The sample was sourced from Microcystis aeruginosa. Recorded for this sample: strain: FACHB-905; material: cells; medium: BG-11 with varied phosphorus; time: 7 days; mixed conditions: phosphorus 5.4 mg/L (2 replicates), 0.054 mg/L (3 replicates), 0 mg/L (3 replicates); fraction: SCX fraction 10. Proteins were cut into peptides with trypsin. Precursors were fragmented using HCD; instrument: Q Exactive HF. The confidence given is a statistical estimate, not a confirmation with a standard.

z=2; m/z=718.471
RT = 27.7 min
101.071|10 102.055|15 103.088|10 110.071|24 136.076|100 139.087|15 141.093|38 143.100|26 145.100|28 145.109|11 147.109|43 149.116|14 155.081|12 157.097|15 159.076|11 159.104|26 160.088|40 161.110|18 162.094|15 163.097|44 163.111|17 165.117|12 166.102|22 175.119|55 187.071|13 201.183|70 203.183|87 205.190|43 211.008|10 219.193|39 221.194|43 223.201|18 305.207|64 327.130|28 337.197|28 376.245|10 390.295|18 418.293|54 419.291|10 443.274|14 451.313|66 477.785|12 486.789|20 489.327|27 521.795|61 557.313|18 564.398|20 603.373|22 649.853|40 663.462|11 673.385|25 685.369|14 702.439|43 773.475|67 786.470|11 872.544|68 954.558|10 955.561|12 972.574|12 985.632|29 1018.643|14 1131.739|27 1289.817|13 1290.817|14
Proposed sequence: [+304.2054]-LAGGVAVIK[+304.2054]
Confidence: 99%
Chemical formula: C52[13C]14H118N16[15N]2O16
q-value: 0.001
Residues the ladder does not order: none
Fragment matches:
m/z 451.313: y1
m/z 564.398: y2
m/z 663.462: y3
m/z 1018.643: y8
m/z 418.293: b1
m/z 489.327: b2
m/z 603.373: b4
m/z 702.439: b5
m/z 773.475: b6
m/z 872.544: b7
m/z 985.632: b8
m/z 390.295: a1
m/z 305.207: tag ion